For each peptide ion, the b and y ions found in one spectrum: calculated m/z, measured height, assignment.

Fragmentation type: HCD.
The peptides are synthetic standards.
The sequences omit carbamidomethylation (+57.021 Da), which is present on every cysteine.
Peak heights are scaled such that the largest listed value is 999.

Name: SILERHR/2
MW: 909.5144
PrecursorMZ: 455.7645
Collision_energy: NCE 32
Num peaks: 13
175.119 999 y1
201.123 692 b2
299.164 57 y4^2
312.178 201 y2
314.207 81 b3
355.706 141 y5^2
412.248 63 y6^2
443.250 18 b4
468.279 27 y3
597.322 70 y4
599.351 420 b5
710.406 139 y5
736.410 325 b6

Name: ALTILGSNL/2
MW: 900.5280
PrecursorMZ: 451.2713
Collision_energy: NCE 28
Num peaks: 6
132.102 355 y1
185.128 379 b2
246.145 19 y2
717.414 999 y7
770.441 64 b8
830.498 51 y8

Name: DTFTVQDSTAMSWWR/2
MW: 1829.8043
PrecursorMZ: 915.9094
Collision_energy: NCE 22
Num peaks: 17
175.119 109 y1
361.198 154 y2
465.198 217 b4
547.278 132 y3
564.266 117 b5
634.310 342 y4
734.338 49 y12^2
765.350 258 y5
807.872 165 y13^2
836.387 193 y6
894.384 61 b8
937.435 147 y7
1024.467 248 y8
1139.494 440 y9
1267.552 999 y10
1366.621 222 y11
1467.669 113 y12

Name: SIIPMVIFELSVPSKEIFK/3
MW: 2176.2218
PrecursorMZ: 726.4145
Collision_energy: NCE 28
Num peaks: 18
147.113 99 y1
201.123 569 b2
294.181 116 y2
314.207 116 b3
407.265 57 y3
424.747 64 y7^2
712.395 66 y12^2
768.937 89 y13^2
818.471 151 y14^2
848.488 382 y7
883.992 102 y15^2
932.518 999 y16^2
947.556 78 y8
989.060 205 y17^2
1034.588 135 y9
1147.672 83 y10
1276.715 54 y11
1423.783 62 y12

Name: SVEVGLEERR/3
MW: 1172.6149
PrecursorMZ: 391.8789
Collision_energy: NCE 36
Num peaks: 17
166.114 370 y2^2
175.119 999 y1
187.108 419 b2
230.635 325 y3^2
295.156 61 y4^2
316.150 61 b3
331.220 217 y2
351.698 110 y5^2
380.209 590 y6^2
429.743 745 y7^2
460.263 99 y3
494.265 719 y8^2
543.799 66 y9^2
589.305 95 y4
702.389 114 y5
759.411 270 y6
858.479 19 y7

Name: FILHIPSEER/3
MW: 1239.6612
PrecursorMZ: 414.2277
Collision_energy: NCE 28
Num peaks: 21
175.119 49 y1
256.155 30 b4^2
261.160 56 b2
304.162 114 y2
309.148 327 y5^2
312.697 7 b5^2
361.223 2 b6^2
365.690 10 y6^2
374.244 10 b3
404.739 2 b7^2
433.204 52 y3
434.220 164 y7^2
490.762 165 y8^2
511.303 206 b4
520.236 179 y4
547.304 85 y9^2
617.289 999 y5
624.387 41 b5
730.373 221 y6
867.432 26 y7
980.516 2 y8

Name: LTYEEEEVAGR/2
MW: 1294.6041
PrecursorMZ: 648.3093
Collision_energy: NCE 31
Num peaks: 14
175.119 588 y1
215.139 529 b2
232.140 167 y2
266.148 58 y5^2
303.178 350 y3
402.246 225 y4
507.245 110 b4
531.289 357 y5
541.243 241 y9^2
660.331 576 y6
789.374 999 y7
918.416 735 y8
1081.480 923 y9
1182.527 276 y10

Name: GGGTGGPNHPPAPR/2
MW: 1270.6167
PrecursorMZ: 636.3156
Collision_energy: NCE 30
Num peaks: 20
172.072 9 b3
175.119 33 y1
272.172 88 y2
343.209 13 y3
440.262 113 y4
443.238 53 y8^2
471.749 124 y9^2
500.260 131 y10^2
537.314 999 y5
550.783 87 y11^2
579.294 86 y12^2
607.805 17 y13^2
674.373 92 y6
735.317 475 b9
788.416 19 y7
832.370 48 b10
885.469 103 y8
942.490 48 y9
999.512 84 y10
1000.460 81 b12

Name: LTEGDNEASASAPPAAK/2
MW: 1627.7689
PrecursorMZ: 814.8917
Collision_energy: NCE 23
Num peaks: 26
147.113 53 y1
215.139 90 b2
218.150 56 y2
386.240 100 y4
401.203 20 b4
483.293 999 y5
516.230 87 b5
554.330 170 y6
630.273 34 b6
641.362 214 y7
707.826 212 y15^2
712.399 149 y8
758.350 90 y16^2
759.316 118 b7
799.431 266 y9
830.353 87 b8
870.468 265 y10
917.385 64 b9
988.422 30 b10
999.511 110 y11
1075.454 33 b11
1113.553 105 y12
1146.491 149 b12
1228.580 37 y13
1285.602 112 y14
1414.645 34 y15